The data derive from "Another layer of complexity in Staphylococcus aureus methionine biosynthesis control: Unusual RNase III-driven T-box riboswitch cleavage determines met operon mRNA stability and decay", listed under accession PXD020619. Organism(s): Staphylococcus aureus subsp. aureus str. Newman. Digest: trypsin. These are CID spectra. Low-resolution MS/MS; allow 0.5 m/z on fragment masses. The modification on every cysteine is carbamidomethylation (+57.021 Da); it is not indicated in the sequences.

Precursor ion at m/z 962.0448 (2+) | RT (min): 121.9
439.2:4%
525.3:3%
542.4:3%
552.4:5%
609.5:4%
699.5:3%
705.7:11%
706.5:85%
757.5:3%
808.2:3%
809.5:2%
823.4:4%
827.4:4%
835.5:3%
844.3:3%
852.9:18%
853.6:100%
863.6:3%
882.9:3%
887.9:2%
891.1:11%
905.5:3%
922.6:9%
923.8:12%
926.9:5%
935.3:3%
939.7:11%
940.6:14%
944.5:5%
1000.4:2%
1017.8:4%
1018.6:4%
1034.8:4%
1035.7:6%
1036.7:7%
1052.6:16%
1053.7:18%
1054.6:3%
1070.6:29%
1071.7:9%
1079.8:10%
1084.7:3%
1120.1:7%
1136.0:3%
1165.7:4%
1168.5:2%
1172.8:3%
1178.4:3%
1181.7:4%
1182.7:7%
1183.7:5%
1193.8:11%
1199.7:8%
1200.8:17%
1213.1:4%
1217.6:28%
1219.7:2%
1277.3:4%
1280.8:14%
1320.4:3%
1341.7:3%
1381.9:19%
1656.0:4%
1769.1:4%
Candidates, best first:
  SLNNLTSNLIFPNQVLK[+8.0142] - 0.99
Modified residues: a heavy SILAC label on K17; Bond coverage: 9 of 16; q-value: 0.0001; Stretches of unproven order: S1-L5, N13-V15
Peak annotations: 609.5 -> y5, 706.5 -> y6, 853.6 -> y7, 1079.8 -> y9, 1193.8 -> y10, 1280.8 -> y11, 1381.9 -> y12, 542.4 -> b5, 1070.6 -> b10, 1217.6 -> b11, 1656.0 -> b15, 1769.1 -> b16, 835.5 -> y7-H2O, 525.3 -> b5-NH3, 827.4 -> b8-NH3, 939.7 -> b9-H2O, 940.6 -> b9-NH3, 1052.6 -> b10-H2O, 1053.7 -> b10-NH3, 1199.7 -> b11-H2O, 1200.8 -> b11-NH3, 1054.6 -> b10-NH3 M+1, 1071.7 -> b10 M+1